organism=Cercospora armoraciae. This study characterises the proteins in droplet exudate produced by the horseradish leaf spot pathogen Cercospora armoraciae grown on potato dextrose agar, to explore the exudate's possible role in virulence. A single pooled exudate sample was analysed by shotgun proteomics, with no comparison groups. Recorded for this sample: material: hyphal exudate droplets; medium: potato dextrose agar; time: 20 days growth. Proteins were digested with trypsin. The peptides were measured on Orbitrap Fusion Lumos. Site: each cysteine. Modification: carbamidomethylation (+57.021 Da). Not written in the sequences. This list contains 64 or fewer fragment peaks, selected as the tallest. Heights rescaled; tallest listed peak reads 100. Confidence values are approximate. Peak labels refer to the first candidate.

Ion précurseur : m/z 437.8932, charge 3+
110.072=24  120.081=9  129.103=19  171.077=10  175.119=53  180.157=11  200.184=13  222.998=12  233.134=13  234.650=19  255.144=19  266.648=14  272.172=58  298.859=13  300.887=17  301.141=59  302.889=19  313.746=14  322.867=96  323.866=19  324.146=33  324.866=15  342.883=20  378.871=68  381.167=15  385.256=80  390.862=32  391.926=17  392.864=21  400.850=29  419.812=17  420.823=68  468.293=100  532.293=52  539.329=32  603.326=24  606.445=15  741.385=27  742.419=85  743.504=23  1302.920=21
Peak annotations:
175.119  y1 +R
272.172  y2 +P
385.256  y3 +L
532.293  y4 +M[Oxidation]
266.648  y4++
603.326  y5 +A
324.146  b2 +WH
381.167  b3 +G
255.144  y2-NH3
468.293  y4-CH4SO
234.650  y4-CH4SO++
539.329  y5-CH4SO
110.072  H immonium
Peptide matches: {"WHGVGTAAM[Oxidation]LPR": "very strong"}
Mods: oxidation on M9 | Chemical formula: C58H90N18O15S | Calculated mass: 1310.6554 Da | Precursor error: +1.8 ppm | Matched intensity: 40% | Bonds covered: 7 of 11 | Specificity: one end was not made by the enzyme | Stretches of unproven order: W1-H2, V4-A7